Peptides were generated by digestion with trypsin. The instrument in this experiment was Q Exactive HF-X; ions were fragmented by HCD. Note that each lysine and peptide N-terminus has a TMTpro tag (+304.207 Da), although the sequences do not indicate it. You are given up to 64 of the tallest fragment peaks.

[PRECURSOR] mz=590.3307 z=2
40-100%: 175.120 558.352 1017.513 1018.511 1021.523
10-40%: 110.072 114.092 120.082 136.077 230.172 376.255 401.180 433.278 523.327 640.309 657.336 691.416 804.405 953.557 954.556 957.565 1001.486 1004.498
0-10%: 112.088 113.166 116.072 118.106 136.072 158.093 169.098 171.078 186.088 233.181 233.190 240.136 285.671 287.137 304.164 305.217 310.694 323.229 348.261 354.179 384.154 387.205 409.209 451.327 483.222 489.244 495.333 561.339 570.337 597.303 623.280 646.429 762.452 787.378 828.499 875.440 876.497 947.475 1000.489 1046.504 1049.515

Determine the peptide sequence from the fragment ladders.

The neutral mass of the precursor (m/z 590.3307, 2+) is 1178.647 Da.

y ladder from the C-terminus, baseline water + proton = 19.018:
y1 175.120: +156.102 = R
y2 304.164: +129.044 = E
y4 489.244: +185.080 = tentatively A + N, or G + Q, order unknown
y6 657.336: +168.092 = tentatively A + P, order unknown
y7 804.405: +147.069 = F
From the last y ion to the whole peptide (MH+): 375.25 = A with the terminal +304.21

In the b series, reading runs from the N-terminus and begins at a proton (1.007):
b1 376.255: +375.248 = A with the terminal +304.21
b2 523.327: +147.072 = F
b4 691.416: +168.089 = tentatively A + P, order unknown
b5 762.452: +71.036 = A
b6 876.497: +114.045 = N
Between the last b ion and the whole peptide (MH+ - H2O): 285.15 = tentatively E + R, or V + W, order unknown

Sequence with mass gaps: AF<168.089>ANER.

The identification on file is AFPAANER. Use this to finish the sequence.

168.089 = PA (calculated 168.090)
Its calculated mass is 1178.637 Da, and the precursor gives 1178.647.

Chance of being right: 99%
Fragment matches: y1 175.120, y2 304.164, y4 489.244, y6 657.336, y7 804.405, b1 376.255, b2 523.327, b4 691.416, b5 762.452, b6 876.497, y1-NH3 158.093, y2-NH3 287.137, y3-NH3 401.180, y6-NH3 640.309, y7-NH3 787.378, a1 348.261, a2 495.333, internal PAA 240.136, internal PAAN 354.179, internal FPAA 387.205, internal PAANE 483.222, R-NH3 immonium 112.088, F immonium 120.082, whole tag 305.217